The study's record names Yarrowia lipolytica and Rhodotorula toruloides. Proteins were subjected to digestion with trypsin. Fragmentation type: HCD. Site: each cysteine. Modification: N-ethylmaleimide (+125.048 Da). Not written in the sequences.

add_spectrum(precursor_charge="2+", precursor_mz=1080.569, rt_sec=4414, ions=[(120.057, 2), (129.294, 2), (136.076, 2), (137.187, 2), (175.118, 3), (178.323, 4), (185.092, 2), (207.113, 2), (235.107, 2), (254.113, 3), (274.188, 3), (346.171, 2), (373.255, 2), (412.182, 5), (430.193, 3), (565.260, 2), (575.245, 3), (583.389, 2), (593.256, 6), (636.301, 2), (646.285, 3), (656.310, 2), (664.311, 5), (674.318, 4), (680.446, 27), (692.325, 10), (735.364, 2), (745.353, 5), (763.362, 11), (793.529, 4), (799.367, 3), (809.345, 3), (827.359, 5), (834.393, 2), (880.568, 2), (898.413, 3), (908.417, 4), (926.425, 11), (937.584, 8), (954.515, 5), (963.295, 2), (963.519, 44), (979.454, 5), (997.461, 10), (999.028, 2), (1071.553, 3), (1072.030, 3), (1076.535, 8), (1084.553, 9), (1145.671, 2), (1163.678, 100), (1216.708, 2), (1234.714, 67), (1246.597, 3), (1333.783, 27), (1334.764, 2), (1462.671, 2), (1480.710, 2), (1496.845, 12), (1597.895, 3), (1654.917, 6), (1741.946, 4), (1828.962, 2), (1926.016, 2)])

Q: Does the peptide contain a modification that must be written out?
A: No, nothing to report.

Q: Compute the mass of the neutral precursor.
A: M = (m/z − 1.00728) × 2 = 2159.123 Da.

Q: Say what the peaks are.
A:
175.118 → y1
274.188 → y2
373.255 → y3
583.389 → y5
680.446 → y6
793.529 → y7
880.568 → y8
937.584 → y9
1163.678 → y11
1234.714 → y12
1333.783 → y13
1496.845 → y14
1597.895 → y15
1654.917 → y16
1741.946 → y17
1926.016 → y19
963.519 → y19(2+)
235.107 → b2
827.359 → b8
926.425 → b9
997.461 → b10
1145.671 → y11-H2O
1216.708 → y12-H2O
954.515 → y19-H2O(2+)
646.285 → b7-H2O
809.345 → b8-H2O
908.417 → b9-H2O
979.454 → b10-H2O
1462.671 → b15-H2O
207.113 → a2
799.367 → a8
185.092 → int PS
430.193 → int PSSGT
593.256 → int PSSGTY
136.076 → Imm-Y

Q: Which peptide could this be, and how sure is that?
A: YAPSSGTYVAPEGSLPPLVVR (0.99)

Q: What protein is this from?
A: Peptidase S9 prolyl oligopeptidase active site domain protein (Rt10032_c20g6304, A0A511KPJ1, Rhodotorula toruloides), residues 422 to 442 (other genes whose proteins hold it: 1).

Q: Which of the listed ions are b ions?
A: b2, b8, b9 and b10.

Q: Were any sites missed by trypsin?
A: Zero.